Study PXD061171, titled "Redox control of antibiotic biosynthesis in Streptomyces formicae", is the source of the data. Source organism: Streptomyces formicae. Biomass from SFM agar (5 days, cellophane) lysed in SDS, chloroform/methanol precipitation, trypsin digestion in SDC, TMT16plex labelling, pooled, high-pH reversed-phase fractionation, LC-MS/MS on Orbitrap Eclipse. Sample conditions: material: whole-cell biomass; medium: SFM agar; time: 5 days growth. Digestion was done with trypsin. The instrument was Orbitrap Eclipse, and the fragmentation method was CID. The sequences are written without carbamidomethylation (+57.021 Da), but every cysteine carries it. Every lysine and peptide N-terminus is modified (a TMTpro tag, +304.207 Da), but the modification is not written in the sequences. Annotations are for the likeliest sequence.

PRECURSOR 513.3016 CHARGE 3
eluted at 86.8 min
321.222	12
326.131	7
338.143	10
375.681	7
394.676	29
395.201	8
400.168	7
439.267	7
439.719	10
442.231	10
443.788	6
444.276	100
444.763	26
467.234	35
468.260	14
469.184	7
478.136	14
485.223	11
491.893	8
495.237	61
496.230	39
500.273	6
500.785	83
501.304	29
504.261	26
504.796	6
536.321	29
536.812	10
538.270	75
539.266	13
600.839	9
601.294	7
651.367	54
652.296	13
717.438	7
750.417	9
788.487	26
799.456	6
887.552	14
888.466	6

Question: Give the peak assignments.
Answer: y3 at 467.234; y4 at 538.270; y5 at 651.367; y6 at 750.417; y9^2 at 504.261; b4 at 717.438; b5 at 788.487; b6 at 887.552; y9-H2O^2 at 495.237; y4 13C at 539.266

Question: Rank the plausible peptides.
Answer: LIGEAVLAEYR
Confidence: secure